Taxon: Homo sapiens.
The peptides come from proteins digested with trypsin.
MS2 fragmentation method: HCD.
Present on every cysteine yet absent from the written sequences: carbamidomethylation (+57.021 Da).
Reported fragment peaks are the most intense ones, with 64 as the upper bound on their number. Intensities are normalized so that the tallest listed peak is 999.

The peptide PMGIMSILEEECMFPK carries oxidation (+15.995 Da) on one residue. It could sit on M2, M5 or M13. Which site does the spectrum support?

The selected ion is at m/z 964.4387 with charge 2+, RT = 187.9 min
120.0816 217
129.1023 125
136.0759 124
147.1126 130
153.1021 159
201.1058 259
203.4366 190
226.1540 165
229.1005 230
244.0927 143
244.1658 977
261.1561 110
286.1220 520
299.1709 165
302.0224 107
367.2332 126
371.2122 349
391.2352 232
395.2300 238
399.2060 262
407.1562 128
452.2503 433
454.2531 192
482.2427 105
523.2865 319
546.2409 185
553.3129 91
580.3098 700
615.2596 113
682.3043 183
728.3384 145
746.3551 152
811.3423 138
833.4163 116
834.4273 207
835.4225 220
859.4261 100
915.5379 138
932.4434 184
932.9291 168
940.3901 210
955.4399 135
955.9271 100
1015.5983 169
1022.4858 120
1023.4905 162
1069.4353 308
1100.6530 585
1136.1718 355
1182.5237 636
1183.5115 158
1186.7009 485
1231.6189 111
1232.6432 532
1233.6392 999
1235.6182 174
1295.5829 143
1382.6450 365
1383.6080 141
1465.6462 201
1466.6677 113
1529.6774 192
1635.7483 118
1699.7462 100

Looking at b2 at 229.1005, b3 at 286.1220 and b4 at 399.2060, the match is with M5, not with M2. Ion(s) y8 at 1069.4353, y9 at 1182.5237 and y11 at 1382.6450: match for M5, no match for M13. It is on M5, making the peptide PMGIM(+15.99)SILEEECMFPK.

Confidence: 99%
Marked peaks: 147.1126 [y1], 244.1658 [y2], 391.2352 [y3], 682.3043 [y5], 811.3423 [y6], 940.3901 [y7], 1069.4353 [y8], 1182.5237 [y9], 1295.5829 [y10], 1382.6450 [y11], 1529.6774 [y12], 1699.7462 [y14], 229.1005 [b2], 286.1220 [b3], 399.2060 [b4], 546.2409 [b5], 746.3551 [b7], 859.4261 [b8], 129.1023 [y1-18], 226.1540 [y2-18], 482.2427 [b5-64], 615.2596 [b6-18], 728.3384 [b7-18], 201.1058 [a2], 371.2122 [a4], 932.4434 [precursor-64^2], 955.4399 [precursor-18^2], 955.9271 [precursor-17^2], 120.0816 [Imm-F]